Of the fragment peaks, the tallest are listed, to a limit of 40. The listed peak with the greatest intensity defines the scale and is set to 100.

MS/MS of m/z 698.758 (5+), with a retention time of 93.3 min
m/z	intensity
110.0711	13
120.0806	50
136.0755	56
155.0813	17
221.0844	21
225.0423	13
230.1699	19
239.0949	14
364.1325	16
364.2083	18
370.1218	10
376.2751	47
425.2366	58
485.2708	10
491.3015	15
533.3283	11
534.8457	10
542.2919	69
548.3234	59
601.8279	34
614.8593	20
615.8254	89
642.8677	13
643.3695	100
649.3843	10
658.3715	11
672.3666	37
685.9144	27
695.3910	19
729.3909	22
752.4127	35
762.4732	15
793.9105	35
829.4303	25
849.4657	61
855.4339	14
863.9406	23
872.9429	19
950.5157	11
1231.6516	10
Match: (+229.16)-GVFHGIENFINEASYMSILGMTPGFGDK(+229.16) 99%
Modified residues: a TMT 6/10/11-plex tag on the N-terminus and a TMT 6/10/11-plex tag on K28
Calculated mass: 3488.7514 Da
Cleavages seen: 17 of 27
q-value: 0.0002
Taxon: Mus musculus
Order not shown by the fragments: G1-F3, H4-G5, I6-E7, Y15-M21
Fragment matches: b9^2+ at 615.8254 | b8^2+ at 542.2919 | y6 at 849.4657 | y3 at 548.3234 | y6^2+ at 425.2366 | imm(Y) at 136.0755 | imm(F) at 120.0806 | y1 at 376.2751 | b10^2+ at 672.3666 | b12^2+ at 793.9105 | y5 at 752.4127 | b13^2+ at 829.4303 | b14-H2O^2+ at 863.9406 | b11^2+ at 729.3909 | b14^2+ at 872.9429 | y4 at 695.3910 | tag ion at 230.1699 | b5^2+ at 364.2083 | int(PG) at 155.0813 | y2 at 491.3015 | imm(H) at 110.0711 | y7 at 950.5157 | b3 at 533.3283 | b7^2+ at 485.2708

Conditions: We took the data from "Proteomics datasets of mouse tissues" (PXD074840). The sample derives from Mus musculus. Conditions of this sample: strain: C57BL/6N; sex: male and female mixed in TMT set. enzyme=trypsin. Instrument = Orbitrap Exploris 240; fragmentation = HCD.